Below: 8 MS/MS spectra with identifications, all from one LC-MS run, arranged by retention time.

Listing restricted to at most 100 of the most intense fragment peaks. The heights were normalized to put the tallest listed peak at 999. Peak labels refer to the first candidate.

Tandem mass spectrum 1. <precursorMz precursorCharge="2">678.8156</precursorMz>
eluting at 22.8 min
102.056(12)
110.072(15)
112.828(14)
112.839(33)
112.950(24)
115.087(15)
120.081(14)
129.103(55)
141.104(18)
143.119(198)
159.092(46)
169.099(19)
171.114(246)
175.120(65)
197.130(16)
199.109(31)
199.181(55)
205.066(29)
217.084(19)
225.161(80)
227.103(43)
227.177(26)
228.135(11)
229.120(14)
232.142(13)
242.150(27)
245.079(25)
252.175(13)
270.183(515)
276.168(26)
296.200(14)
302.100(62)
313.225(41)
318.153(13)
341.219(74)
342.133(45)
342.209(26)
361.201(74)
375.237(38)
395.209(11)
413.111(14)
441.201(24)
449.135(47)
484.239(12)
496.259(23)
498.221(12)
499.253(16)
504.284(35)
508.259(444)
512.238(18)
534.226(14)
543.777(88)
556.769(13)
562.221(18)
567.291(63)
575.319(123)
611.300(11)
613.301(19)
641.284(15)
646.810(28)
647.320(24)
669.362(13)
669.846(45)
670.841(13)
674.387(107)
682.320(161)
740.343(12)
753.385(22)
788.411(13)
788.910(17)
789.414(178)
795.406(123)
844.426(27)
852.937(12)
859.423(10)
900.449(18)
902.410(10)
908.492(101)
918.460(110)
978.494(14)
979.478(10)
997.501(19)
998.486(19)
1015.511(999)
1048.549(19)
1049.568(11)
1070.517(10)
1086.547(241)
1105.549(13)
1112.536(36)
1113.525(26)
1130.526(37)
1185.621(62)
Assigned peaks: 175.120 -> y1 | 232.142 -> y2 | 395.209 -> y3 | 496.259 -> y4 | 567.291 -> y5 | 682.320 -> y6 | 795.406 -> y7 | 908.492 -> y8 | 1112.536 -> y10 | 556.769 -> y10(2+) | 245.079 -> b2 | 302.100 -> b3 | 449.135 -> b4 | 562.221 -> b5 | 1048.549 -> y10-CH4SO | 498.221 -> b5-CH4SO | 217.084 -> a2 | 534.226 -> a5 | 646.810 -> precursor-CH4SO(2+) | 102.056 -> E immonium
Top candidate: DEGM(ox)LIDATYGR (confidence 90%)
Observed mass: 1355.617 Da
Order not fixed by the main ion series: D1-E2
Another precursor seems to contribute: GIVAPEDVAEVTR, 2+, precursor 678.36. Ions: 171.114 -> b2 | 270.183 -> b3 | 276.168 -> y2 | 341.219 -> b4 | 375.237 -> y3 | 504.284 -> y4 | 575.319 -> y5 | 674.387 -> y6 | 789.414 -> y7 | 918.460 -> y8 | 1015.511 -> y9 | 1086.547 -> y10 | 1185.621 -> y11

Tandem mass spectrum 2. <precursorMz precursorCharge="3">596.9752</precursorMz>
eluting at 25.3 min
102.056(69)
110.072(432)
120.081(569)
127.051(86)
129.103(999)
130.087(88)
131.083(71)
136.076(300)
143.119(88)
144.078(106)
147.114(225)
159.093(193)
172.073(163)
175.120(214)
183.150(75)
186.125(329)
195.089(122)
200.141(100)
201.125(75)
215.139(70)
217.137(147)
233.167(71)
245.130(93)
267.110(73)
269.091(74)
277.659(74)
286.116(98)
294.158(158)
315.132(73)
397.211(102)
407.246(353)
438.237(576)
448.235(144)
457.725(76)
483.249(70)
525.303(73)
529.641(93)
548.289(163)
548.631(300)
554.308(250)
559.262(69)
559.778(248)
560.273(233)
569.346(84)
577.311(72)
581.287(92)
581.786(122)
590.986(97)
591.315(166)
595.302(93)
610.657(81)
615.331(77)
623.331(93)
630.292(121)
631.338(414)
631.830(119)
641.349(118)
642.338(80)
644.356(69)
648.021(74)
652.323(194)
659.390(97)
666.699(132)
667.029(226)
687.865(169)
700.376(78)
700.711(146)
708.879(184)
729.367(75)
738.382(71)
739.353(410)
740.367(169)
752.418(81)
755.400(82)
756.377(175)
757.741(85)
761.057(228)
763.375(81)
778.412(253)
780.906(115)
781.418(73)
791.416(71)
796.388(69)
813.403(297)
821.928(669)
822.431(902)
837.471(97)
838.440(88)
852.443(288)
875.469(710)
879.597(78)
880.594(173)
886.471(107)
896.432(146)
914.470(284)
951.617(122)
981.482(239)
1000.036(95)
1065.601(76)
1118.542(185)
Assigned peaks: 147.114 -> y1 | 631.338 -> y6 | 778.412 -> y7 | 875.469 -> y8 | 438.237 -> y8(2+) | 195.089 -> b2 | 294.158 -> b3 | 407.246 -> b4 | 554.308 -> b5 | 277.659 -> b5(2+) | 641.349 -> b6 | 756.377 -> b7 | 813.403 -> b8 | 457.725 -> b9(2+) | 129.103 -> y1-H2O | 130.087 -> y1-NH3 | 623.331 -> b6-H2O | 896.432 -> b9-H2O | 763.375 -> b15-H2O(2+) | 315.132 -> internal NAE | 630.292 -> internal PFNAEA | 102.056 -> E immonium | 110.072 -> H immonium | 120.081 -> F immonium
Top candidate: HGVIFSDGTPFNAEAVK (confidence 99%)
Observed mass: 1787.904 Da
Order not fixed by the main ion series: H1-G2, N12-V16
Another precursor seems to contribute: NGNTGIGKPEGLKHELSGFWSR, 4+, precursor 596.82. Ions: 172.073 -> b2 | 175.120 -> y1 | 286.116 -> b3 | 448.235 -> y3 | 595.302 -> y4 | 652.323 -> y5 | 739.353 -> y6 | 852.443 -> y7 | 981.482 -> y8 | 1118.542 -> y9

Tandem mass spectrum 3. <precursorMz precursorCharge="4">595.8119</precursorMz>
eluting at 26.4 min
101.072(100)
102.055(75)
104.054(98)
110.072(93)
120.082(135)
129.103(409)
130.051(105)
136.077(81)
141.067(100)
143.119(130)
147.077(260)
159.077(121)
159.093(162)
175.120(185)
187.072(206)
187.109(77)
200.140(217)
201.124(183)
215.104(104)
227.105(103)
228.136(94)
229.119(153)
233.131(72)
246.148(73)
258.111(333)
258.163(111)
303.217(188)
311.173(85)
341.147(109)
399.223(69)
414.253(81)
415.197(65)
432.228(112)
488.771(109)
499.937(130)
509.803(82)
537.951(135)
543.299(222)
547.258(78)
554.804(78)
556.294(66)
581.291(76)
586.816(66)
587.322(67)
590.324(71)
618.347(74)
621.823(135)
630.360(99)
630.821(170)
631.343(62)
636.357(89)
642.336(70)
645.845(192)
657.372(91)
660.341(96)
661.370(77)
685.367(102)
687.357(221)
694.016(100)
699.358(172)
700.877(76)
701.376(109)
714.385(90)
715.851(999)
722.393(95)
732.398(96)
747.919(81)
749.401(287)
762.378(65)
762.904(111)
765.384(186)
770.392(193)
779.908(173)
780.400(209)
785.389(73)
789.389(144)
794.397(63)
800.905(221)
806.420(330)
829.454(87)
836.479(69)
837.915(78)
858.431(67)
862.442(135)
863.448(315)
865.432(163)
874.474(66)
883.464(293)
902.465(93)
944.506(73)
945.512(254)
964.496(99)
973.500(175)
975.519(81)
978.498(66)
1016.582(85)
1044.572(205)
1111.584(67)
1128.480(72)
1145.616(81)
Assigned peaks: 175.120 -> y1 | 547.258 -> y4 | 660.341 -> y5 | 789.389 -> y6 | 902.465 -> y7 | 973.500 -> y8 | 586.816 -> y10(2+) | 636.357 -> y11(2+) | 700.877 -> y12(2+) | 749.401 -> y13(2+) | 499.937 -> y13(3+) | 414.253 -> b3 | 543.299 -> b4 | 642.336 -> y5-H2O | 862.442 -> y15-NH3(2+) | 865.432 -> b7-H2O | 101.072 -> Q immonium | 102.055 -> E immonium | 159.093 -> W immonium | 587.322 -> y10(2+) 13C | 701.376 -> y12(2+) 13C
Top candidate: KWVEPQDPEVAKAIELEENR (confidence 99%)
Observed mass: 2379.218 Da
Order not fixed by the main ion series: K1-V3, P5-D7, A11-K12, E17-N19

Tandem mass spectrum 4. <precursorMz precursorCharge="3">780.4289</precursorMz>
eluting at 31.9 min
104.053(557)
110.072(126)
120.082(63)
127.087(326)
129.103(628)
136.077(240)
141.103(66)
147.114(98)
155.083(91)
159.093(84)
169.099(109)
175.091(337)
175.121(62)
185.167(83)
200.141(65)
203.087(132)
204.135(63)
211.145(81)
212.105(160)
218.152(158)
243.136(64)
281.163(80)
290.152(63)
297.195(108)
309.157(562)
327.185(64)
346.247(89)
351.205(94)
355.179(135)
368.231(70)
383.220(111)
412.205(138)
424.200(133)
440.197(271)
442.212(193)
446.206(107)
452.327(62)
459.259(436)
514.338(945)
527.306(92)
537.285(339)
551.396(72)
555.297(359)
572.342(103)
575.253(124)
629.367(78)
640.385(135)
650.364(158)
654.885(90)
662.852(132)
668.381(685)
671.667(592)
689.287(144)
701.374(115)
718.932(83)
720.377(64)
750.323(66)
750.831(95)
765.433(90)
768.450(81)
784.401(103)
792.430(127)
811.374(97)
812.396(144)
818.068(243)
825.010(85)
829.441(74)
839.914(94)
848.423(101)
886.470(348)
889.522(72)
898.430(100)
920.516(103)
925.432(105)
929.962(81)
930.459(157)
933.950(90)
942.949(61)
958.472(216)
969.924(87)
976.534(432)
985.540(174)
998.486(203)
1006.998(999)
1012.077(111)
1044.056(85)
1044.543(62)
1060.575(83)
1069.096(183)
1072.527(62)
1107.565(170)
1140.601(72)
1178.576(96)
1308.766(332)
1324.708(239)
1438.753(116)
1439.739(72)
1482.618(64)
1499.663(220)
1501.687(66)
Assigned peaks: 147.114 -> y1 | 204.135 -> y2 | 459.259 -> y5 | 572.342 -> y6 | 351.205 -> y7(2+) | 829.441 -> y8 | 886.470 -> y9 | 985.540 -> y10 | 1308.766 -> y13 | 654.885 -> y13(2+) | 718.932 -> y14(2+) | 825.010 -> y16(2+) | 889.522 -> y17(2+) | 1012.077 -> y20(2+) | 1069.096 -> y21(2+) | 203.087 -> b2 | 129.103 -> y1-H2O | 1060.575 -> y21-NH3(2+) | 175.091 -> a2 | 452.327 -> internal KPLL | 104.053 -> M immonium
Top candidate: AMNGGMELVKPLLVGQELPSAGK (confidence 99%)
Observed mass: 2338.265 Da
Order not fixed by the main ion series: A1-M2, G4-M6, L8-V9, P11-L13, P19-A21

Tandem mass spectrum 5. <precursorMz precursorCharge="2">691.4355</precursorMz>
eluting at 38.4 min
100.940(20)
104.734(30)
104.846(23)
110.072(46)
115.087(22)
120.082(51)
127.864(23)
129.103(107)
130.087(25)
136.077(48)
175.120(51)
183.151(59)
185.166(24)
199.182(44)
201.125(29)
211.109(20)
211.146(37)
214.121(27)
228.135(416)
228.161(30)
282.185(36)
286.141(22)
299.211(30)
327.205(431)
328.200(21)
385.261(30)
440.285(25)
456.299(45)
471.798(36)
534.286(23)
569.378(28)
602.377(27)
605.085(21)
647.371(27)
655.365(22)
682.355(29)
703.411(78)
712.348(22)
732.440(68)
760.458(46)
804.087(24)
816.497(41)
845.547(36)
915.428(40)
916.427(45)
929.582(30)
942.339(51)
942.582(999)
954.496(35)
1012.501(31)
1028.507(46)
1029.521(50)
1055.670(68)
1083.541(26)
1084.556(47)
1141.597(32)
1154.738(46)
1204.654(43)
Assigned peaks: 175.120 -> y1 | 385.261 -> y3 | 456.299 -> y4 | 569.378 -> y5 | 732.440 -> y6 | 845.547 -> y7 | 942.582 -> y8 | 471.798 -> y8(2+) | 1055.670 -> y9 | 1154.738 -> y10 | 228.135 -> b2 | 327.205 -> b3 | 440.285 -> b4 | 211.109 -> b2-NH3 | 299.211 -> a3 | 183.151 -> internal IP-CO | 211.146 -> internal IP | 214.121 -> internal NV | 282.185 -> internal IAP | 136.077 -> Y immonium
Top candidate: LNVIPLYIAPLR (confidence 99%)
Observed mass: 1380.856 Da
Order not fixed by the main ion series: L1-N2, P10-L11
Another precursor seems to contribute: DDLTRDQALLLLTDLAKR, 3+, precursor 690.73. Ions: 703.411 -> y6 | 816.497 -> y7 | 915.428 -> b8 | 929.582 -> y8 | 1028.507 -> b9 | 1141.597 -> b10

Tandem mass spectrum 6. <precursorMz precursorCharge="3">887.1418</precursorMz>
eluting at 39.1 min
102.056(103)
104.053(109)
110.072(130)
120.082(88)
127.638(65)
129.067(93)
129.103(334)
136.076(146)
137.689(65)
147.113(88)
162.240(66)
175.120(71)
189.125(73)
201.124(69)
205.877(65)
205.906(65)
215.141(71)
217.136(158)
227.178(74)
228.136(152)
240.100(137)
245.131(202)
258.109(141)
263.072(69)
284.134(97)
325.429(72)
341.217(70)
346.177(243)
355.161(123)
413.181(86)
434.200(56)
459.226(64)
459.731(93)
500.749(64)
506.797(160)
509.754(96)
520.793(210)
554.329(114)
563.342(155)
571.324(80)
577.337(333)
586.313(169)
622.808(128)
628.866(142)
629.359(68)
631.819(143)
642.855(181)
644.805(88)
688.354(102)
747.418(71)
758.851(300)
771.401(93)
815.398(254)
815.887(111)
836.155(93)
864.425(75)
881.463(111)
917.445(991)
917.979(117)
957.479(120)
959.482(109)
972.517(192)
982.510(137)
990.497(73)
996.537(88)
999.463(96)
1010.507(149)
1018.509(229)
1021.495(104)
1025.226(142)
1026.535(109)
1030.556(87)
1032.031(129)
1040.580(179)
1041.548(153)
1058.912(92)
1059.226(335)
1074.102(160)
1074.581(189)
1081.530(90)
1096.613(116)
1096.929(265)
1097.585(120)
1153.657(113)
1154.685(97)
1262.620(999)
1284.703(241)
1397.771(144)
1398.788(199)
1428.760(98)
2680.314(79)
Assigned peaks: 175.120 -> y1 | 917.445 -> y9 | 459.226 -> y9(2+) | 509.754 -> y10(2+) | 1262.620 -> y12 | 631.819 -> y12(2+) | 688.354 -> y13(2+) | 554.329 -> b6 | 1040.580 -> b10 | 520.793 -> b10(2+) | 1153.657 -> b11 | 577.337 -> b11(2+) | 1284.703 -> b12 | 642.855 -> b12(2+) | 1397.771 -> b13 | 500.749 -> y10-H2O(2+) | 622.808 -> y12-H2O(2+) | 881.463 -> precursor-NH3(3+) | 346.177 -> internal PFT | 102.056 -> E immonium | 104.053 -> M immonium | 120.082 -> F immonium
Top candidate: LPGASKPEFILMLPFTPASSANNTR (confidence 90%)
Observed mass: 2658.404 Da
Order not fixed by the main ion series: L1-K6, P7-I10, P14-F15, P17-T24

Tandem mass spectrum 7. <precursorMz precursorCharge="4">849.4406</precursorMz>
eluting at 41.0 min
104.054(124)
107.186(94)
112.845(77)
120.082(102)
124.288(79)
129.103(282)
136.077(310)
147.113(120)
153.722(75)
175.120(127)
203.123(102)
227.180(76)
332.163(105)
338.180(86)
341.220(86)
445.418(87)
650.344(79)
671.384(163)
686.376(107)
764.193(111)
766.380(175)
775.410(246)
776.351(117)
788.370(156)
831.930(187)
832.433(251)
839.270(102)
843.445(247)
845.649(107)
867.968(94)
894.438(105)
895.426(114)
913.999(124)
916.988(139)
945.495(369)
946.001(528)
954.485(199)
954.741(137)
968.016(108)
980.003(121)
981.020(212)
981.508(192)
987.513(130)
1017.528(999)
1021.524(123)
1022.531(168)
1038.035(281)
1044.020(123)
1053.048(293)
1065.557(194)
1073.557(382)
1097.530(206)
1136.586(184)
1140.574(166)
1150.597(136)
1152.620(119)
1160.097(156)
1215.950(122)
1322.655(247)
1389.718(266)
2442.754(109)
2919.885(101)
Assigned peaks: 175.120 -> y1 | 766.380 -> y6 | 894.438 -> y7 | 1136.586 -> y9 | 1322.655 -> y11 | 831.930 -> y14(2+) | 916.988 -> y16(2+) | 945.495 -> y17(2+) | 981.020 -> y18(2+) | 1038.035 -> y19(2+) | 1073.557 -> y20(2+) | 987.513 -> b9 | 1150.597 -> b10 | 686.376 -> b6-H2O | 332.163 -> internal YAP | 341.220 -> internal IQV | 136.077 -> Y immonium | 832.433 -> y14(2+) 13C | 946.001 -> y17(2+) 13C
Top candidate: EKGILYAPDYVANAGGLIQVADELQGYNKER (confidence 90%)
Observed mass: 3393.733 Da
Order not fixed by the main ion series: E1-D9, G16-L17, I18-V20, A21-D22, E23-L24, G26-E30

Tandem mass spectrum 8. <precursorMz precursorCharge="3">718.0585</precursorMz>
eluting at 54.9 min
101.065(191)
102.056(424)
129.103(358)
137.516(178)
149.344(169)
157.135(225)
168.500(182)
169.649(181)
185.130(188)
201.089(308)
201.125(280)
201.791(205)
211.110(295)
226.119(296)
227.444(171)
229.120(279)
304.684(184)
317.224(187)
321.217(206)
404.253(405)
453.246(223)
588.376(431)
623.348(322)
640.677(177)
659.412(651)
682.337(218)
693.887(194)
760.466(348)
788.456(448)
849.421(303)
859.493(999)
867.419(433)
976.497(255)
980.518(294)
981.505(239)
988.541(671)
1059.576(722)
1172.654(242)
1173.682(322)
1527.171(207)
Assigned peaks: 317.224 -> y3 | 404.253 -> y4 | 588.376 -> y6 | 659.412 -> y7 | 788.456 -> y8 | 859.493 -> y9 | 988.541 -> y10 | 1059.576 -> y11 | 1172.654 -> y12 | 229.120 -> b2 | 867.419 -> b8 | 980.518 -> b9 | 129.103 -> y1-H2O | 211.110 -> b2-H2O | 849.421 -> b8-H2O | 102.056 -> a1 | 201.125 -> a2 | 157.135 -> internal LA-CO | 185.130 -> internal LA | 201.089 -> internal AE | 226.119 -> internal PQ | 453.246 -> internal PQVQ
Top candidate: EVEPQVQGILAEAEAALSGLK (confidence 99%)
Observed mass: 2151.154 Da
Order not fixed by the main ion series: E1-V2, E3-G8, A16-L17, G19-K21

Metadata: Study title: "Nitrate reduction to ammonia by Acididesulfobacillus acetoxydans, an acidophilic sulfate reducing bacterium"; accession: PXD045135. Species sampled: Acididesulfobacillus acetoxydans. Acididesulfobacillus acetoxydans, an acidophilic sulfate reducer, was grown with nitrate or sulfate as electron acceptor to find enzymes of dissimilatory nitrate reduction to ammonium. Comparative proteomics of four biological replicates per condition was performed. Conditions of this sample: strain: DSM 29876; material: cells; medium: anoxic basal medium with glycerol and yeast extract; time: mid-exponential phase; treatment: nitrate as electron acceptor (20 mM nitrate). The proteins had been digested by trypsin. Tandem mass spectra were obtained on Orbitrap Exploris 480 by means of HCD fragmentation.